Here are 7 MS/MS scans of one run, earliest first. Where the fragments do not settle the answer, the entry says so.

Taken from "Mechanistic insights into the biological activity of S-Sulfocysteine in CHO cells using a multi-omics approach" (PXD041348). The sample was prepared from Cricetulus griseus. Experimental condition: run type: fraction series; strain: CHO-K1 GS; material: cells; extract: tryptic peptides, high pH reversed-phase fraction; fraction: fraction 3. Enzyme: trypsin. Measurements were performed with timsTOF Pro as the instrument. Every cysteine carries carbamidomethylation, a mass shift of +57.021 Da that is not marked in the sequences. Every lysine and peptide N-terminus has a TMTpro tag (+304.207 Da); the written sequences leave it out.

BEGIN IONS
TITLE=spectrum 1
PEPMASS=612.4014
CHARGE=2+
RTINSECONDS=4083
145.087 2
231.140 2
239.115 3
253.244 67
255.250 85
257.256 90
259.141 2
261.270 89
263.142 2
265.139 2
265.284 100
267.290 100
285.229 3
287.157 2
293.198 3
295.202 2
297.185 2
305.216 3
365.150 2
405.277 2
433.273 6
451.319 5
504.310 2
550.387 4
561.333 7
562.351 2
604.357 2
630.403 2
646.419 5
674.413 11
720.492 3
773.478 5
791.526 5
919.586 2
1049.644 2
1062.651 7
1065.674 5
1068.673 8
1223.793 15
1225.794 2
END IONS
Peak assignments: 451.319 is y1 +K, 720.492 is y4 +GVL, 791.526 is y5 +A, 433.273 is b2 +GA, 504.310 is b3 +A, 561.333 is b4 +G, 773.478 is b6 +VL, 405.277 is a2, 1223.793 is precursor, 305.216 is whole tag
Best match: GAAGVLK
Confidence: low, 45%
Alternatives: GAAGLVK [low, 45%]
The order of two neighbouring residues is in doubt.

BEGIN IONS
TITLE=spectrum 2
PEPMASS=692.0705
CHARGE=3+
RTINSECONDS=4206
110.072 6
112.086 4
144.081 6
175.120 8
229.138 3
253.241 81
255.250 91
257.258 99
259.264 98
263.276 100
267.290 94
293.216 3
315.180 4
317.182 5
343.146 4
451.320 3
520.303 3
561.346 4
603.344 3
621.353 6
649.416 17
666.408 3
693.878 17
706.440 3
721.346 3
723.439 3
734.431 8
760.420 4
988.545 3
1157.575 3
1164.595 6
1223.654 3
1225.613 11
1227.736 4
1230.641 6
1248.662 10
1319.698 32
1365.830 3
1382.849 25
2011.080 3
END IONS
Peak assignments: 451.320 is y1 +K, 723.439 is y4 +SGQ, 760.420 is b4, 988.545 is b6 +VE, 110.072 is Imm-H
Best match: QQAQVEIIHSGQK
Confidence: medium, 65%

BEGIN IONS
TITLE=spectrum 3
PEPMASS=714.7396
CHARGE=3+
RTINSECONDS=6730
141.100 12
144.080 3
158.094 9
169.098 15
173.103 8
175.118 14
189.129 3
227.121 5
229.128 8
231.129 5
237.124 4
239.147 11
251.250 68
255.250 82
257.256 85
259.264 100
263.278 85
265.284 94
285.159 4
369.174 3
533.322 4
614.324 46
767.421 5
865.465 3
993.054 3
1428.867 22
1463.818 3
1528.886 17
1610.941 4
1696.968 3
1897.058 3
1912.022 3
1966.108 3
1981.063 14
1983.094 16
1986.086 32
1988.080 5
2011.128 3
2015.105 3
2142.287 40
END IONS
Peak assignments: 175.118 is y1 +R, 614.324 is y6, 533.322 is b2 +LD, 767.421 is b4 +FS, 1528.886 is b8, 1696.968 is b10 +PA, 1897.058 is b12 +AE, 158.094 is y1-NH3, 229.128 is y2-NH3
Best match: LDFSITKDPAAEAR
Confidence: fairly high, 90%
Modified residues: only the fixed ones
Intensity explained: 13%
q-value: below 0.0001

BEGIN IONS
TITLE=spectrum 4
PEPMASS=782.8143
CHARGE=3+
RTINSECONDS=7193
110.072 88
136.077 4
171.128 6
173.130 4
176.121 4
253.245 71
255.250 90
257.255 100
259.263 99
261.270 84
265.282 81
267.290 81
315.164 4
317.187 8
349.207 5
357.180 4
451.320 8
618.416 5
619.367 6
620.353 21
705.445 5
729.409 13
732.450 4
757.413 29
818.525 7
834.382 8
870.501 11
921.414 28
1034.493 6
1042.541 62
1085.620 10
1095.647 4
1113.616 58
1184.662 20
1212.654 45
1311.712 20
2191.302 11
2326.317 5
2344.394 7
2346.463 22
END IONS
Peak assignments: 618.416 is b3 +TVI, 818.525 is b5 +VT
Best match: TVIVTIETPDGVPIKR
Confidence: low, 60%

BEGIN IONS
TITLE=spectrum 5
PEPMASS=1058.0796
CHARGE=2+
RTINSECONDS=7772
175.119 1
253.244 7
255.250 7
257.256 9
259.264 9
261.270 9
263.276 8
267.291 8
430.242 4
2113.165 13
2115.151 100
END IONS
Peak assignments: 175.119 is y1 +R, 430.242 is y4 +PSA, 2115.151 is precursor
Best match: LCSGPGIVGNVLVDPSAR
Confidence: low, 60%

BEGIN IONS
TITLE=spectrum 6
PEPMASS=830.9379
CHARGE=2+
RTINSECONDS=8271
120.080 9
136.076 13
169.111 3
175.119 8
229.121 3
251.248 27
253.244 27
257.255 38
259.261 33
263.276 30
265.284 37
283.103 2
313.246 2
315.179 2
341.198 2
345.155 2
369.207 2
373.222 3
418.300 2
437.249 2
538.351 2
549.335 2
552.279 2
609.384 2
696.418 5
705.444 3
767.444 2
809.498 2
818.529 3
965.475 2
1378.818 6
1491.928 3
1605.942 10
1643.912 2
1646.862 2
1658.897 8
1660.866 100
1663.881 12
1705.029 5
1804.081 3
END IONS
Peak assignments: 175.119 is y1 +R, 437.249 is y3 +YV, 552.279 is y4 +D, 965.475 is y9, 418.300 is b1 +L, 549.335 is b2 +M, 696.418 is b3 +F, 767.444 is b4 +A, 1660.866 is precursor, 120.080 is Imm-F, 136.076 is Imm-Y
Best match: LMFAIGGDDYVR
Confidence: fairly high, 90%
Modified residues: only the fixed ones
Intensity explained: 35%
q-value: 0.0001

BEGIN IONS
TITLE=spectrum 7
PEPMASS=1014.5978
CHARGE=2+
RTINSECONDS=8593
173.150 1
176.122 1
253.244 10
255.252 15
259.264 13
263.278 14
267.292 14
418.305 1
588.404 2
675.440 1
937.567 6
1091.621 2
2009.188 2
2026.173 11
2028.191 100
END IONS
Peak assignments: 937.567 is y5, 418.305 is b1 +I, 588.404 is b3 +VA, 675.440 is b4 +S, 1091.621 is b8, 2028.191 is precursor
Best match: IVASTLSDPELFK
Confidence: fairly high, 90%
Modified residues: only the fixed ones
Intensity explained: 58%
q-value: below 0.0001